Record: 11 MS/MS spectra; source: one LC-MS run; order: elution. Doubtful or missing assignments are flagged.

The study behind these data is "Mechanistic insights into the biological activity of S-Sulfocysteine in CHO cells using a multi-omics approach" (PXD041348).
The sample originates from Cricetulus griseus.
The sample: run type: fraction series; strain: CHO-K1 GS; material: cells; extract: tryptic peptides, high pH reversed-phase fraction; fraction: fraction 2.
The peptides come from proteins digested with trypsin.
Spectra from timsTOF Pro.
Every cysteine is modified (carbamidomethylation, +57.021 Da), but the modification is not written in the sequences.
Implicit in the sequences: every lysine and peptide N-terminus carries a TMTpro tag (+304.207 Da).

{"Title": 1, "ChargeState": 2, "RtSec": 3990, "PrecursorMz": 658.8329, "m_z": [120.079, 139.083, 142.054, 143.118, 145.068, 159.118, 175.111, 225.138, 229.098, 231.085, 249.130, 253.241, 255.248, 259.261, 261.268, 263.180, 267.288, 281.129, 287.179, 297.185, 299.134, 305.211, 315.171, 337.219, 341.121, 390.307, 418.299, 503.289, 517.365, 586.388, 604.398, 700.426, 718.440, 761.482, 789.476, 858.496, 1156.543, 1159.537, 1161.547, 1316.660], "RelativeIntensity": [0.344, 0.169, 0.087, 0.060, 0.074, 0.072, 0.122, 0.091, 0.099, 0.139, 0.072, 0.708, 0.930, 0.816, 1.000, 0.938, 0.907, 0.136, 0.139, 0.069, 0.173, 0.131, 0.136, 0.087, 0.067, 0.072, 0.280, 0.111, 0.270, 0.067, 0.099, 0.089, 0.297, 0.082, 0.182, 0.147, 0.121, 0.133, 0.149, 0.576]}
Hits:
* SFCDSQLR (0.50)
* something else (0.50)
Annotated peaks:
prec	1316.660
Imm-F	120.079
y4	503.289

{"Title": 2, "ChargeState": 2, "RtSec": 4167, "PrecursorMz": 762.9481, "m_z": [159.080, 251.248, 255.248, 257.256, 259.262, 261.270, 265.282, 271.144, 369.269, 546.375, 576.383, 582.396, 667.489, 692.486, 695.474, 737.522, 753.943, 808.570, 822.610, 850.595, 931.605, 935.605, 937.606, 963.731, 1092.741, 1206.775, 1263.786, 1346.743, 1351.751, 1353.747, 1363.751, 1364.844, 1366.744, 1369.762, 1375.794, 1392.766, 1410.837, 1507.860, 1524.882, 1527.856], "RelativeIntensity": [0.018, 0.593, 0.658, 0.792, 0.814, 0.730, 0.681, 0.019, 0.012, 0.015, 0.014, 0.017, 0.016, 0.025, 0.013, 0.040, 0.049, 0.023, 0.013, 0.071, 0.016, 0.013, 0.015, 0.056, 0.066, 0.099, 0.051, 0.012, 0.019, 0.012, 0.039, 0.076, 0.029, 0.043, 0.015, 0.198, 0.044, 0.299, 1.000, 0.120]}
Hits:
* KIIENGEN (0.70)
* something else (0.30)
Annotated peaks:
b5	1206.775
b2	850.595
b4	1092.741
b6	1263.786
prec-H2O++	753.943
b1	737.522
b7-NH3	1375.794
a2	822.610

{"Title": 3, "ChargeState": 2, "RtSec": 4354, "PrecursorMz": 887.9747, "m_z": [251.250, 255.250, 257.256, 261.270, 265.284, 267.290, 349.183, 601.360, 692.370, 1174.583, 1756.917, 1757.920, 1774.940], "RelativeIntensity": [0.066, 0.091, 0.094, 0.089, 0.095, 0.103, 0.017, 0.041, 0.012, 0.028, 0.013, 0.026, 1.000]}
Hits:
* PAQPQEQPFVSSR (0.90)
Modifications: only the fixed ones
Intensity explained: 66%
Cleavages seen: 3 of 12
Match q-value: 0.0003
Annotated peaks:
prec	1774.940
b3	601.360
y10	1174.583
y3	349.183
y6	692.370

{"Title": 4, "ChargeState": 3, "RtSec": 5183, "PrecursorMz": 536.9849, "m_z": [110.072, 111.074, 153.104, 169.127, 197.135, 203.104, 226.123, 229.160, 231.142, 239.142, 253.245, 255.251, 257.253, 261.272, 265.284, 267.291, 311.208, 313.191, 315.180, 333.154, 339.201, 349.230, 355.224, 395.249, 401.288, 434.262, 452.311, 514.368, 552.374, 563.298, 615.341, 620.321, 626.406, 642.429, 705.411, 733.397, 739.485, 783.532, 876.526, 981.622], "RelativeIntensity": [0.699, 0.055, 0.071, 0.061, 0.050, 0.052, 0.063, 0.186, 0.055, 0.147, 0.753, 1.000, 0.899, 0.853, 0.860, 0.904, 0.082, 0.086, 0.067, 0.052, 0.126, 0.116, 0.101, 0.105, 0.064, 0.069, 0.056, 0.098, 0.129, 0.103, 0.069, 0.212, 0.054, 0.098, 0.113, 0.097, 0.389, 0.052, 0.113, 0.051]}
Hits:
* EEGLHPQIIIR (0.99)
Modifications: only the fixed ones
Intensity explained: 24%
Cleavages seen: 8 of 10
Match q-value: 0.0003
Annotated peaks:
Imm-H	110.072
y6	739.485
b3	620.321
internal-PQI	339.201
a4	705.411
y7	876.526
b2	563.298
y5	642.429
y4	514.368
b4	733.397
b1	434.262
y3	401.288
Imm-H isotope	111.074

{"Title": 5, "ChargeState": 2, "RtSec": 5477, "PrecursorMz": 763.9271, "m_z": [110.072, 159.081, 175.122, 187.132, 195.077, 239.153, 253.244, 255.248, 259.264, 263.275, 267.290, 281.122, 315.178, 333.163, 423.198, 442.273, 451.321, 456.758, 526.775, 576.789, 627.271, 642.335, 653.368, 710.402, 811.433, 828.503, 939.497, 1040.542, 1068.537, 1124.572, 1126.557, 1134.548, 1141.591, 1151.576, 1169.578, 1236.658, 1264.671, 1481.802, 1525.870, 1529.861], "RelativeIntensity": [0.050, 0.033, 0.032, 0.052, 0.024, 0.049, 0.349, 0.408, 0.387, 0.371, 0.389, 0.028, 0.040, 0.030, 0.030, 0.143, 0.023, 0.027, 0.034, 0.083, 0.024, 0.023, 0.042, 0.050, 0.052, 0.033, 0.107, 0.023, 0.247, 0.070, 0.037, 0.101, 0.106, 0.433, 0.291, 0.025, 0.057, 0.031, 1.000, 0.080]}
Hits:
* HPNGTQETILL (0.99)
Modifications: only the fixed ones
Intensity explained: 31%
Cleavages seen: 6 of 10
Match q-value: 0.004
Annotated peaks:
b8-H2O	1151.576
b8	1169.578
b7	1068.537
b1	442.273
b6	939.497
a8	1141.591
b8-NH3++	576.789
b9-H2O	1264.671
b5	811.433
Imm-H	110.072
b3	653.368
internal-PNGTQE	627.271
a7	1040.542

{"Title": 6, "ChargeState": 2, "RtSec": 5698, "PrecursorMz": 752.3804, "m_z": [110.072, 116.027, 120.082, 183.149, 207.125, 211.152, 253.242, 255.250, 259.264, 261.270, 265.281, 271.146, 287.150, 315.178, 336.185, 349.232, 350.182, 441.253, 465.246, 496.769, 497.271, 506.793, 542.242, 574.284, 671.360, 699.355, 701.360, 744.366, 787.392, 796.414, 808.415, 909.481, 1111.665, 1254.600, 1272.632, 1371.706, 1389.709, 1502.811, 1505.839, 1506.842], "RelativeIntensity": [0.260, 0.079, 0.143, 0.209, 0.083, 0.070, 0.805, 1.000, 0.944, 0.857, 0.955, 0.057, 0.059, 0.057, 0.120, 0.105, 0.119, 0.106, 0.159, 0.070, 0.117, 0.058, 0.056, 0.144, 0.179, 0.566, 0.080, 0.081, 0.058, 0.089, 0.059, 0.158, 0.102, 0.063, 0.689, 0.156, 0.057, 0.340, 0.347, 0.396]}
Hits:
* CPHPLTFDVN (0.98)
Modifications: only the fixed ones
Intensity explained: 27%
Cleavages seen: 6 of 9
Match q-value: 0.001
Protein match: Ubiquitin-like modifier-activating enzyme 1 (Uba1, G3IBG3)
Position in protein: 748-757
Organism: Cricetulus griseus
Annotated peaks:
b8	1272.632
b3	699.355
Imm-H	110.072
a3	671.360
b1	465.246
b5	909.481
b9	1371.706
internal-PLTFD	574.284
Imm-F	120.082
b4	796.414
b6-H2O++	496.769
y7-H2O	787.392

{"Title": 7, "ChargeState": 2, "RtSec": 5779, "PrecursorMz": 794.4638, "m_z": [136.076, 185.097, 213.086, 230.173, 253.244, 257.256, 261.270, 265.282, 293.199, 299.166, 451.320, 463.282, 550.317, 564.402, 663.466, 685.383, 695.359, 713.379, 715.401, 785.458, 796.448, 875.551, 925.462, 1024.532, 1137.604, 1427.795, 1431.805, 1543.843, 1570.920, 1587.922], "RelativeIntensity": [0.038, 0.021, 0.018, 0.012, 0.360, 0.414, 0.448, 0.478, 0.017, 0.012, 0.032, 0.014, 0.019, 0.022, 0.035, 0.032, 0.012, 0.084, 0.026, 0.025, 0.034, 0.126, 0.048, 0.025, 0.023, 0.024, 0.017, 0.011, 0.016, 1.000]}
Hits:
* GTSYPDVLK (0.90)
Modifications: only the fixed ones
Intensity explained: 45%
Cleavages seen: 6 of 8
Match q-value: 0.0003
Protein match: Serine protease 1 (PRSS1, P00760)
Position in protein: 151-159
Organism: Bos taurus
Annotated peaks:
prec	1587.922
y5	875.551
b4	713.379
b6	925.462
Imm-Y	136.076
y3	663.466
y1	451.320
a4	685.383
b7	1024.532
prec-H2O++	785.458
b8	1137.604
y2	564.402
b3	550.317
b2	463.282
b4-H2O	695.359

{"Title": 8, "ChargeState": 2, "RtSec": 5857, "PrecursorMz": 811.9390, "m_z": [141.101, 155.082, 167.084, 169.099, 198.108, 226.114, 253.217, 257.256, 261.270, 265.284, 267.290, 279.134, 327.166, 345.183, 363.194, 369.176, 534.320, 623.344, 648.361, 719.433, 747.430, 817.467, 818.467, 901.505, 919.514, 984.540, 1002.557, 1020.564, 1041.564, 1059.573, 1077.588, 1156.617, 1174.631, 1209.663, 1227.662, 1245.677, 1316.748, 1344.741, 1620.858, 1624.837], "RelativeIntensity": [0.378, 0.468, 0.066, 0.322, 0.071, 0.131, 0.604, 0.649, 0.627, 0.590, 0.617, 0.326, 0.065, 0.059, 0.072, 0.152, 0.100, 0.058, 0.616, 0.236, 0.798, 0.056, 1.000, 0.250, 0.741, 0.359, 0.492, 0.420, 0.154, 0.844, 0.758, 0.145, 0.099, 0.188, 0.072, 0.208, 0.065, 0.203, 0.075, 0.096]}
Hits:
* TQNVATTGPAVPY (0.99)
Modifications: only the fixed ones
Intensity explained: 60%
Cleavages seen: 10 of 12
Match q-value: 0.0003
Annotated peaks:
b5	818.467
b8-H2O	1059.573
b4	747.430
b8	1077.588
b6	919.514
b3	648.361
b7-H2O	1002.557
internal-GP	155.082
b7	1020.564
y2	279.134
b6-H2O	901.505
a4	719.433
b10	1245.677
b11	1344.741
b9-H2O	1156.617
b2	534.320
b9	1174.631
b10-H2O	1227.662
internal-TGPA	327.166
a11	1316.748

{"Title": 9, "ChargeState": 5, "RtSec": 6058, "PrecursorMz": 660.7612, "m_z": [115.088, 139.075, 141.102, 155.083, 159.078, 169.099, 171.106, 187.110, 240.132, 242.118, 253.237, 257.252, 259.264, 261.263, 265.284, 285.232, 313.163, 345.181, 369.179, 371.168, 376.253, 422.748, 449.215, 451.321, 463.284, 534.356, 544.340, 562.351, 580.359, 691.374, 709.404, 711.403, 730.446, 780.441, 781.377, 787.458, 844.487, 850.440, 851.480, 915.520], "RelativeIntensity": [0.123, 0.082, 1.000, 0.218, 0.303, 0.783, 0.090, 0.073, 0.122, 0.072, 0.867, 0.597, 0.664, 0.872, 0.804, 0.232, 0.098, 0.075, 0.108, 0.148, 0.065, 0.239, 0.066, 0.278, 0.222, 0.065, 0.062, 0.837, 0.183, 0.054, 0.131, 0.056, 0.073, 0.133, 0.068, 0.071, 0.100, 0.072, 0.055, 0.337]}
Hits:
* ASVPAGGAVAVSAAPGSAAPAASSAPAAAEEK (0.90)
Modifications: only the fixed ones
Intensity explained: 26%
Cleavages seen: 12 of 31
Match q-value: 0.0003
Protein match: Large ribosomal subunit protein P2 (Rplp2, G3I3H2)
Position in protein: 63-94
Organism: Cricetulus griseus
Annotated peaks:
b3	562.351
b8	915.520
y1	451.321
b2	463.284
y2	580.359
y4	780.441
y3	709.404
internal-AAP	240.132
b7	844.487
b5	730.446
b6	787.458
a3	534.356
b1	376.253
b3-H2O	544.340
y5	851.480

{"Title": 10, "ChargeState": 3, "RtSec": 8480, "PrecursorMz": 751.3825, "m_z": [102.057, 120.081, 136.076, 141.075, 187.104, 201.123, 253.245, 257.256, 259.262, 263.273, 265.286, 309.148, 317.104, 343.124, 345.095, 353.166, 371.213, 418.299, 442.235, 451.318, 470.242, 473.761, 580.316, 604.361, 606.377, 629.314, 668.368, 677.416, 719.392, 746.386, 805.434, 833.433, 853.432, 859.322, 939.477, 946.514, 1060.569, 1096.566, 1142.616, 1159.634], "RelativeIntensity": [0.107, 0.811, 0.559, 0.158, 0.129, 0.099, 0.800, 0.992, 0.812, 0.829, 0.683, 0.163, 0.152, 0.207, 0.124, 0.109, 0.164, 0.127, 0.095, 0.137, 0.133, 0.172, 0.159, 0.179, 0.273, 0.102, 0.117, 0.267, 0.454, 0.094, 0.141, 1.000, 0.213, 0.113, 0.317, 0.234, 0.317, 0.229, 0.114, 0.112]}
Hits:
* LGEDNINVVEGNEQFISA (0.90)
Modifications: only the fixed ones
Intensity explained: 29%
Cleavages seen: 7 of 17
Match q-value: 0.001
Protein match: Serine protease 1 (PRSS1, P00760)
Position in protein: 73-90
Organism: Bos taurus
Annotated peaks:
b5	833.433
Imm-F	120.081
b4	719.392
b7	1060.569
b6	946.514
b3	604.361
a5	805.434
b1	418.299
b8-NH3	1142.616
b8	1159.634

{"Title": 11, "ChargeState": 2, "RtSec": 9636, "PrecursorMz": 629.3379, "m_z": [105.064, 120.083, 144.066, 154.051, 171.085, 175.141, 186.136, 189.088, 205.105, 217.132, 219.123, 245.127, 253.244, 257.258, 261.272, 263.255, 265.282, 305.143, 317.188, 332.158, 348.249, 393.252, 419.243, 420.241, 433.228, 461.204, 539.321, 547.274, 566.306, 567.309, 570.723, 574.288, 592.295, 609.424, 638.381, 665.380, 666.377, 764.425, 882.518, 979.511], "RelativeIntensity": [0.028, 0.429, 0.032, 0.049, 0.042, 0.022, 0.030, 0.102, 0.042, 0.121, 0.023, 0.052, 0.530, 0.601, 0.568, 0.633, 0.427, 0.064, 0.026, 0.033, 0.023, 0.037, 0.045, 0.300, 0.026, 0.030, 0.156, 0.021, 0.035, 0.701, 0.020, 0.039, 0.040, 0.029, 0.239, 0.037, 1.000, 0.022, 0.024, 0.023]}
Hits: no reliable match